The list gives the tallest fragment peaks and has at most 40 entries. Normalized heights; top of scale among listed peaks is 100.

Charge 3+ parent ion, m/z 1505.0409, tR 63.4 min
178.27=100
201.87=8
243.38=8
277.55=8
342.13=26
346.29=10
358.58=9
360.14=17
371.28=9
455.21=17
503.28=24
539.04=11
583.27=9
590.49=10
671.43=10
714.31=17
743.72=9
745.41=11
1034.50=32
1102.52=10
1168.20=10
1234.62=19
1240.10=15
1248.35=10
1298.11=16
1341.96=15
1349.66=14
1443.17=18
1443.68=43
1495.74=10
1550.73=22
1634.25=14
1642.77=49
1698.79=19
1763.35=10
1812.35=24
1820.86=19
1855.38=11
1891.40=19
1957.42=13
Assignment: ETELQMAANLQANNVYQDNERDQEVFLN[Deamidated]SLSSDEINELK [0.80]
Measured neutral mass: 4512.101 Da
Identified fragments:
mz,ion
1642.77,y28++
1443.68,y24++
1034.50,y9
342.13,b3-H2O
503.28,y4
1234.62,y11
1891.40,y33++
1820.86,y16-NH3
714.31,b6-H2O
360.14,b3
455.21,b4-H2O
1298.11,y22++
1634.25,y28-NH3++
1349.66,y12
745.41,y6
1763.35,y30++
583.27,b5-H2O

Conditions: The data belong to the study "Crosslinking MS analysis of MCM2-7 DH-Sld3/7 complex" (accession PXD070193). Sample species: Saccharomyces cerevisiae. Recorded for this sample: run type: fraction series; material: purified MCM2-7 double hexamer-Sld3/Sld7 protein complex; treatment: BS3 crosslinking; dose: 5 mM BS3; extract: tryptic peptides, size exclusion enriched crosslinked peptides; fraction: SEC fraction 5. The proteins underwent trypsin digestion. MS instrument: Orbitrap Fusion Lumos.